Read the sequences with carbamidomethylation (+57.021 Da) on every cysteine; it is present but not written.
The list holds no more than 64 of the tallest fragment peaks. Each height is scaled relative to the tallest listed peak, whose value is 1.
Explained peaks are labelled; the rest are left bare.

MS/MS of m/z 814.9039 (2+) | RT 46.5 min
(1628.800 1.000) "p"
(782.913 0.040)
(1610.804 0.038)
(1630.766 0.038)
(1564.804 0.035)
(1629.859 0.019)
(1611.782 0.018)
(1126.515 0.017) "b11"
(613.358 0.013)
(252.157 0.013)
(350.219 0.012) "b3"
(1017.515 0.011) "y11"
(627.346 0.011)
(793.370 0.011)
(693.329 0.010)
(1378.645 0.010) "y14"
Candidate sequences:
- HLVM[Oxidation]DAGVGETLEGGK - 90%
Modifications: oxidation on M4
Theoretical neutral mass: 1627.7876 Da
Share of listed intensity explained: 81%
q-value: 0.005
Order not shown by the fragments: H1-L2, M4-D5, A6-T11, L12-K16

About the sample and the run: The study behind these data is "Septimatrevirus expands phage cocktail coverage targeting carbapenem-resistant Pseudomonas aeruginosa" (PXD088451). Peptides were produced with trypsin as the protease. Instrument for these spectra: timsTOF HT.